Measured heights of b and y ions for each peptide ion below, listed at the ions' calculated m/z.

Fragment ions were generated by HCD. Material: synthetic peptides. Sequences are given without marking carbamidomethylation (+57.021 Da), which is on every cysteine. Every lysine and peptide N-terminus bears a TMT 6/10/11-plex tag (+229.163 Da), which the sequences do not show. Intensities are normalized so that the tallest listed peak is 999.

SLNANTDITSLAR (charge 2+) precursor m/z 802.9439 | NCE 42
175.119	999	y1
246.156	130	y2
317.202	889	b1
359.240	100	y3
430.286	390	b2
446.272	170	y4
544.329	679	b3
547.320	160	y5
615.366	420	b4
660.404	939	y6
729.409	310	b5
775.431	80	y7
830.457	110	b6
876.479	70	y8
945.484	919	b7
990.521	100	y9
1058.568	80	b8
1061.559	100	y10
1159.616	50	b9
1175.601	100	y11
1246.648	30	b10
1288.686	60	y12

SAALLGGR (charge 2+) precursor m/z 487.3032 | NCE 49
175.119	460	y1
232.140	80	y2
289.162	130	y3
317.202	240	b1
388.239	529	b2
402.246	100	y4
459.276	999	b3
515.330	40	y5
572.361	340	b4
586.367	40	y6
657.404	40	y7
685.445	30	b5
742.466	10	b6

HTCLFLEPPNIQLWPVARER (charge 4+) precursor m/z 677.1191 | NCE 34
175.119	50	y1
314.657	210	b3²⁺
364.214	10	y6²⁺
367.229	30	b1
371.199	340	b4²⁺
444.734	240	b5²⁺
457.254	10	y7²⁺
468.277	30	b2
493.612	40	y12³⁺
501.276	50	b6²⁺
513.796	20	y8²⁺
525.963	390	y13³⁺
565.797	30	b7²⁺
577.825	30	y9²⁺
628.307	120	b3
634.367	30	y10²⁺
691.389	60	y11²⁺
727.421	30	y6
739.915	250	y12²⁺
741.392	230	b4
780.416	80	y19³⁺
788.441	999	y13²⁺
844.453	100	b19³⁺
852.963	200	y14²⁺
888.460	180	b5
909.505	170	y15²⁺
983.039	70	y16²⁺
1001.544	40	b6
1039.581	10	y17²⁺
1130.587	70	b7

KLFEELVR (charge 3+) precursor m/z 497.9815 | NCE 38
175.119	739	y1
274.187	30	y2
294.218	210	b1²⁺
350.760	150	b2²⁺
387.271	130	y3
424.294	130	b3²⁺
488.815	310	b4²⁺
516.314	110	y4
553.337	999	b5²⁺
587.428	20	b1
609.879	410	b6²⁺
645.357	60	y5
659.413	110	b7²⁺
792.425	70	y6
905.509	70	y7
1105.666	20	b5

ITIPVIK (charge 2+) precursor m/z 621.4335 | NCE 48
343.254	709	b1
376.276	619	y1
444.302	999	b2
489.360	420	y2
557.386	260	b3
588.428	90	y3
654.439	30	b4
685.481	529	y4
753.507	40	b5
798.565	30	y5
899.613	20	y6

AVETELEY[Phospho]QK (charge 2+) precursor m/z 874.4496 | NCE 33
301.207	999	b1
376.276	739	y1
400.276	879	b2
504.334	370	y2
529.318	899	b3
630.366	360	b4
747.364	480	y3
759.409	779	b5
872.493	460	b6
876.407	240	y4
989.491	440	y5
1001.535	470	b7
1118.533	80	y6
1219.581	350	y7
1244.565	170	b8
1348.624	170	y8
1372.624	160	b9
1447.692	190	y9

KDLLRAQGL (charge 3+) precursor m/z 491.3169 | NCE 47
132.102	170	y1
189.123	80	y2
294.218	40	b1²⁺
351.731	999	b2²⁺
408.273	440	b3²⁺
464.815	220	b4²⁺
544.320	120	y5
578.384	60	b6²⁺
657.404	270	y6
702.455	60	b2
770.488	270	y7
815.539	30	b3
885.515	70	y8

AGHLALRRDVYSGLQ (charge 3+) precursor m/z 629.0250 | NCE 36
147.076	999	y1
248.147	60	b3²⁺
260.160	170	y2
301.207	70	b1
304.690	100	b4²⁺
340.208	40	b5²⁺
358.229	60	b2
404.214	50	y4
474.801	30	b7²⁺
495.288	230	b3
552.851	50	b8²⁺
567.277	20	y5
608.372	160	b4
610.365	200	b9²⁺
741.431	30	b11²⁺
764.423	40	y13²⁺
792.934	130	y14²⁺
813.457	120	b13²⁺
869.999	50	b14²⁺

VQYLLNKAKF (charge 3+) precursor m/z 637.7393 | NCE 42
166.086	380	y1
329.239	759	b1
457.297	999	b2
523.344	639	y2
533.345	180	y5²⁺
589.887	190	y6²⁺
594.381	529	y3
620.361	989	b3
646.429	160	y7²⁺
659.418	150	b7²⁺
694.937	160	b8²⁺
727.960	170	y8²⁺
733.445	789	b4
791.990	400	y9²⁺
846.529	480	b5
960.572	240	b6
1065.682	250	y5